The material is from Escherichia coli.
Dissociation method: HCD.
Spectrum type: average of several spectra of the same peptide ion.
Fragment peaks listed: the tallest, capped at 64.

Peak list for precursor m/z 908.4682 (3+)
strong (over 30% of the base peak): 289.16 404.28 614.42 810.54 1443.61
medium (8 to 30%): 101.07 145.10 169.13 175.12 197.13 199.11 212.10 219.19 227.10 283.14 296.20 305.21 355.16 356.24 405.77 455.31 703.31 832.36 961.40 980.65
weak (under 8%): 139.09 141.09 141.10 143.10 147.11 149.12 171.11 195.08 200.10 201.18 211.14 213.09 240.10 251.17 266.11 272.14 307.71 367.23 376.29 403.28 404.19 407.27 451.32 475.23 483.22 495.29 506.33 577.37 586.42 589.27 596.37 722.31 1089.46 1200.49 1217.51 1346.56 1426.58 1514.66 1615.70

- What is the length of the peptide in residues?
  Residue count: 22.

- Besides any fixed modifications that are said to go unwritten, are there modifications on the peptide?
  Yes; an iTRAQ 8-plex tag on the N-terminus.

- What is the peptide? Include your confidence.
  [+304.2054]-VPLPVVAQTAPEQQEENNADNR
Estimated confidence: high
Also possible: none

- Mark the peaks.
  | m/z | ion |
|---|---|
| 101.07 | Imm-Q |
| 169.13 | int PV-CO |
| 171.11 | int VA |
| 175.12 | y1 |
| 197.13 | int PV |
| 199.11 | int PE-CO |
| 200.10 | int AQ |
| 211.14 | int PL |
| 227.10 | int PE |
| 272.14 | y2-NH3 |
| 289.16 | y2 |
| 296.20 | int PVV |
| 305.21 | whole tag |
| 355.16 | int PEQ |
| 367.23 | int PVVA |
| 376.29 | a1 |
| 404.19 | y3 |
| 404.28 | b1 |
| 407.27 | int PLPV |
| 475.23 | y4 |
| 483.22 | int PEQQ |
| 495.29 | int PVVAQ |
| 506.33 | int PLPVV |
| 577.37 | int PLPVVA |
| 586.42 | a3 |
| 589.27 | y5 |
| 614.42 | b3 |
| 703.31 | y6 |
| 722.31 | y12²⁺ |
| 810.54 | b5 |
| 832.36 | y7 |
| 961.40 | y8 |
| 980.65 | b7 |
| 1089.46 | y9 |
| 1200.49 | y10-NH3 |
| 1217.51 | y10 |
| 1346.56 | y11 |
| 1426.58 | y12-NH3 |
| 1443.61 | y12 |
| 1514.66 | y13 |
| 1615.70 | y14 |

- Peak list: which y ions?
  y1, y2, y3, y4, y5, y6, y7, y8, y9, y10, y11, y12, y13 and y14.